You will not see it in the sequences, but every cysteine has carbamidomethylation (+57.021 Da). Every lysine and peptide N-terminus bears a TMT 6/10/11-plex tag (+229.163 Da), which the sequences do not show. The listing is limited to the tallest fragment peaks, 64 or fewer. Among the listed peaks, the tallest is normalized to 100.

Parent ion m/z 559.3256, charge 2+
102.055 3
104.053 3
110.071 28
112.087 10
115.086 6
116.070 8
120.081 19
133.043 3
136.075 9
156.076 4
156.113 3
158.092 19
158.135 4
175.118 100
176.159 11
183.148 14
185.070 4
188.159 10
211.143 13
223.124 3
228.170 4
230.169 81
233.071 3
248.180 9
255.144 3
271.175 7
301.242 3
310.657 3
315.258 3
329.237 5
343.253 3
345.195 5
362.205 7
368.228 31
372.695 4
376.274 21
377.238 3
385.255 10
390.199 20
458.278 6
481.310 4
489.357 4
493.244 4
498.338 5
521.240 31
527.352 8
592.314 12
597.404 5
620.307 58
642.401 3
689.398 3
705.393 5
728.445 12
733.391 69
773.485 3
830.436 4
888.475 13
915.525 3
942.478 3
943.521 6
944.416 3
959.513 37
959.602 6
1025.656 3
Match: CMVLPLR
Conf.: confident
Modified residues: only the fixed ones
Molecular formula: C46[13C]4H89N12[15N]O11S2
Theoretical neutral mass: 1116.6350 Da
Precursor mass error: +1.4 ppm
Share of listed intensity explained: 66%
Backbone bonds with an ion: 6 of 6
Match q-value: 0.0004
Protein's organism: Nematostella vectensis
Precursor neutral mass: 1116.637 Da
Residues the ladder does not order: none
Assigned peaks:
104.05	M immonium
112.09	R-NH3 immonium
133.04	C(cam) immonium
158.09	y1-NH3
175.12	y1
183.15	int(LP-CO)
211.14	int(LP)
230.17	tag ion
271.18	y2-NH3
362.21	a1
368.23	y3-NH3
385.26	y3
390.20	b1
481.31	y4-NH3
493.24	a2
498.34	y4
521.24	b2
592.31	a3
597.40	y5
620.31	b3
705.39	a4
728.45	y6
733.39	b4
830.44	b5
943.52	b6

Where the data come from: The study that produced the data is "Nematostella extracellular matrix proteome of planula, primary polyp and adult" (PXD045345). Sample from Nematostella vectensis. The sample: material: decellularized mesoglea (extracellular matrix). Enzyme: trypsin. MS instrument: Q Exactive.